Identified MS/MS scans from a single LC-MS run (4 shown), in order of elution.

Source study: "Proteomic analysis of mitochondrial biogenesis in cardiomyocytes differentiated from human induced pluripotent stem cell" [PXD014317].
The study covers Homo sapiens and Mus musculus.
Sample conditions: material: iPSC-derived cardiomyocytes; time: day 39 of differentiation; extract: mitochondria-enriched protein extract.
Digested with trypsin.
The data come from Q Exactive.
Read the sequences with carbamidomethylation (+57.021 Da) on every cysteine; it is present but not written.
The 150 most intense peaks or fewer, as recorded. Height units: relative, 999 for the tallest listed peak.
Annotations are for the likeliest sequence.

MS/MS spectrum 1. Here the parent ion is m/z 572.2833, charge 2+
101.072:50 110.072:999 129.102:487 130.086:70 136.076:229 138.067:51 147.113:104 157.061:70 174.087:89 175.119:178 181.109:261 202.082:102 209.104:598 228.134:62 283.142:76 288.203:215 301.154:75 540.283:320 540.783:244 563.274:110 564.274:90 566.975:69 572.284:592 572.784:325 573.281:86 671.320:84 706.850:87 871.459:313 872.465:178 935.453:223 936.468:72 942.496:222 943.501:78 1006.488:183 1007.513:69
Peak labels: H immonium = 110.07; int. SN-CO = 174.09; y1 = 175.12; a2 = 181.11; int. SN = 202.08; b2 = 209.10; y2 = 288.20; p-CH4SO^2 = 540.28; p-CH4SO^2 iso1 = 540.78; p-H2O^2 = 563.27; p^2 = 572.28; p^2 iso1 = 572.78; p^2 iso2 = 573.28; y8-CH4SO = 871.46; y8-CH4SO iso1 = 872.47; y8 = 935.45; y9-CH4SO = 942.50; y9-CH4SO iso1 = 943.50; y9 = 1006.49
Ranking:
1) HASNM[Oxidation]LGELR	0.90
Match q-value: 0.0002

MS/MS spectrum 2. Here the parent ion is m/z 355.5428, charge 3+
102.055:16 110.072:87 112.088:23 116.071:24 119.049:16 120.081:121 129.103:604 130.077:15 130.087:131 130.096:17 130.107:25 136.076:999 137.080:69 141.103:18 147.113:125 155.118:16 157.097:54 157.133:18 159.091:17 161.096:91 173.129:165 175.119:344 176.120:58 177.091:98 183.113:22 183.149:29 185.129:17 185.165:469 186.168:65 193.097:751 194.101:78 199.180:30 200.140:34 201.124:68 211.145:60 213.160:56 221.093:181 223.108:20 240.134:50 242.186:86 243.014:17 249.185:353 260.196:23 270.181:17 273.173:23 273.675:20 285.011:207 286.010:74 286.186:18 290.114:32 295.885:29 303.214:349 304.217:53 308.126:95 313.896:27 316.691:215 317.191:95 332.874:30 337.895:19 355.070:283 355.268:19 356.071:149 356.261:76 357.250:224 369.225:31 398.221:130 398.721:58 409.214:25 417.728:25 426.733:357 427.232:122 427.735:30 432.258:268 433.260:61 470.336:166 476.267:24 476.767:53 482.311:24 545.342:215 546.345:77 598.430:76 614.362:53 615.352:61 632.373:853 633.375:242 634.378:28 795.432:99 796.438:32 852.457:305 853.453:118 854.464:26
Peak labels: E immonium = 102.06; R-NH3 immonium = 112.09; int. VG-CO = 129.10; Y immonium = 136.08; Y immonium iso1 = 137.08; int. VG = 157.10; int. SI-CO = 173.13; y1 = 175.12; int. SI-H2O = 183.11; a2 = 185.17; a2 iso1 = 186.17; int. GY-CO = 193.10; int. GY-CO iso1 = 194.10; int. SI = 201.12; b2 = 213.16; int. GY = 221.09; a3 = 242.19; b3 = 270.18; y4^2 = 273.17; y2-NH3 = 286.19; int. GYS-H2O = 290.11; y2 = 303.21; y2 iso1 = 304.22; int. GYS = 308.13; y5^2 = 316.69; y5^2 iso1 = 317.19; y6^2 = 398.22; y6^2 iso1 = 398.72; y7-H2O^2 = 417.73; y7^2 = 426.73; y7^2 iso1 = 427.23; y7^2 iso2 = 427.74; y3 = 432.26; y3 iso1 = 433.26; y8^2 = 476.27; y4 = 545.34; y4 iso1 = 546.35; y5-H2O = 614.36; b6-H2O = 615.35; y5 = 632.37; y5 iso1 = 633.38; y5 iso2 = 634.38; y6 = 795.43; y6 iso1 = 796.44; y7 = 852.46; y7 iso1 = 853.45; y7 iso2 = 854.46
Ranking:
1) IVGYSIEKR	0.99
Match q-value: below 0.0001

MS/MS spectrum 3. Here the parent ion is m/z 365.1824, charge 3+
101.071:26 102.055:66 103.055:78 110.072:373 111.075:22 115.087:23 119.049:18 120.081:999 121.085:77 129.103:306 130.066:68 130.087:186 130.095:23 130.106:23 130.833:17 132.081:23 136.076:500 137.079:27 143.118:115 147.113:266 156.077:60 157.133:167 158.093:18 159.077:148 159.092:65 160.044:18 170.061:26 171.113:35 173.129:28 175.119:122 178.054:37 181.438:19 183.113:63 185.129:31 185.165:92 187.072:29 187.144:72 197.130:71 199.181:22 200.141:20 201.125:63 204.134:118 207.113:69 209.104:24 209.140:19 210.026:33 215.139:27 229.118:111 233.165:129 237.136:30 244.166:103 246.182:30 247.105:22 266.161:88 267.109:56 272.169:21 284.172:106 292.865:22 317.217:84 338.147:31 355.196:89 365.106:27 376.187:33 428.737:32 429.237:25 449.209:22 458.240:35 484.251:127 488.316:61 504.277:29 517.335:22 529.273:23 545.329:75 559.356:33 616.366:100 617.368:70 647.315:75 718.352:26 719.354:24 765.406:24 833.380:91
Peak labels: E immonium = 102.06; H immonium = 110.07; H immonium iso1 = 111.08; F immonium = 120.08; F immonium iso1 = 121.09; y1-H2O = 129.10; y1-NH3 = 130.09; Y immonium = 136.08; Y immonium iso1 = 137.08; y1 = 147.11; int. DA-CO = 159.08; int. DA = 187.07; int. LD-CO = 201.13; y3^2 = 207.11; int. LD = 229.12; a2 = 233.17; y2-H2O = 266.16; int. EH = 267.11; y2 = 284.17; int. AEH = 338.15; b3 = 376.19; y4 = 484.25; y5 = 647.32; y6 = 718.35; y6 iso1 = 719.35; y7 = 833.38
Ranking:
1) FLDAYAEHK	0.99
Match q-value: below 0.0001

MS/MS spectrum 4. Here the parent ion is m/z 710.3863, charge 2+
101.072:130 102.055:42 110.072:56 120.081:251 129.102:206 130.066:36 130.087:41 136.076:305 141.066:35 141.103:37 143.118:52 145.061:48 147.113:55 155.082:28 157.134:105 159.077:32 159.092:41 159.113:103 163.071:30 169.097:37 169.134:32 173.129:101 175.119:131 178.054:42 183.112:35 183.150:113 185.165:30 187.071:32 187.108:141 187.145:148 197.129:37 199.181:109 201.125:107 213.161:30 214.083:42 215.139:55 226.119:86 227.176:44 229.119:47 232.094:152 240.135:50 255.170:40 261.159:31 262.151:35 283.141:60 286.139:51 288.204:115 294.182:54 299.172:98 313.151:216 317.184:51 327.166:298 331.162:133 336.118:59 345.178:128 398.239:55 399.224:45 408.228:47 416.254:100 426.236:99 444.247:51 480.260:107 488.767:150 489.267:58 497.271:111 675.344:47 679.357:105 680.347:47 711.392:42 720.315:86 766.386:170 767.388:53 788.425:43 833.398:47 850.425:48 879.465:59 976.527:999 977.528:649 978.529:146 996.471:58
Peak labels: Q immonium = 101.07; F immonium = 120.08; y1-H2O = 129.10; y1-NH3 = 130.09; int. SA-H2O = 141.07; int. SG = 145.06; y1 = 147.11; int. SA = 159.08; W immonium = 159.09; a2 = 159.11; b2-H2O = 169.10; int. SL-CO = 173.13; int. SL-H2O = 183.11; b2 = 187.11; int. SL = 201.13; int. SGS-H2O = 214.08; b3-H2O = 226.12; int. SGS = 232.09; y2 = 294.18; b4-H2O = 313.15; b4 = 331.16; int. SGSL = 345.18; a5 = 416.25; b5-H2O = 426.24; b5 = 444.25; y3 = 480.26; y8^2 = 488.77; y8^2 iso1 = 489.27; int. PISAQ = 497.27; y5 = 679.36; y6 = 766.39; y6 iso1 = 767.39; y8 = 976.53; y8 iso1 = 977.53; y8 iso2 = 978.53
Ranking:
1) VSGSLPISAQWFK	0.99
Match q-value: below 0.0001